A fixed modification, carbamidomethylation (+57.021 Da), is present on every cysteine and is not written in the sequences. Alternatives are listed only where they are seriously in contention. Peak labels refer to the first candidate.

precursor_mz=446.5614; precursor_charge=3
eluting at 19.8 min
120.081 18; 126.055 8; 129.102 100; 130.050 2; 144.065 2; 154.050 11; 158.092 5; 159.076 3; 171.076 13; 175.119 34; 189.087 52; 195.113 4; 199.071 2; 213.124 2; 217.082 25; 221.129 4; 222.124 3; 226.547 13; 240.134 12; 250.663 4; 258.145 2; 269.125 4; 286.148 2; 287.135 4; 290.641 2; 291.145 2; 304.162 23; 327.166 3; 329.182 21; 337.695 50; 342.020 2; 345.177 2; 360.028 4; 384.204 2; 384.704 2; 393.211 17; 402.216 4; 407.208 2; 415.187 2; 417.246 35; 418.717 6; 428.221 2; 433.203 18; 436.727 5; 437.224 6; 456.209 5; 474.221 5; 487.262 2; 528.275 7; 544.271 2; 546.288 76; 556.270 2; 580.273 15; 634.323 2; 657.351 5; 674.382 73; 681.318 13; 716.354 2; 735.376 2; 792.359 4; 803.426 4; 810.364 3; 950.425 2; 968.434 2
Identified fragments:
mz,ion
175.119,y1
304.162,y2
433.203,y3
580.273,y4
290.641,y4++
681.318,y5
810.364,y6
968.434,y8
657.351,b6
329.182,b6++
158.092,y1-NH3
286.148,y2-H2O
287.135,y2-NH3
792.359,y6-H2O
950.425,y8-H2O
120.081,immonium F
Proposed peptide: IKQSAETFEER
Reliability: very strong
Modified residues: none | Elemental formula: C57H92N16O21 | Calculated monoisotopic mass: 1336.6623 Da | Intensity explained: 22% | From protein: Small ribosomal subunit protein uS5 (rpsE, H9UD80) | Organism: Fervidobacterium pennivorans | Order not fixed by the main ion series: I1-Q3, S4-A5

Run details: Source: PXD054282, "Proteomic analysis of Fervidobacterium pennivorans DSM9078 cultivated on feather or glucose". In terms of species, the sample is from Fervidobacterium pennivorans DSM 9078. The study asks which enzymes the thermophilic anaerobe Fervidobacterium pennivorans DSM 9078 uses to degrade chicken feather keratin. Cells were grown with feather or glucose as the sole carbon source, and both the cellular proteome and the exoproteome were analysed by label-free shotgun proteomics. Recorded for this sample: strain: DSM 9078; genome: CP003260. For digestion, trypsin was used. The instrument was Orbitrap Exploris 480.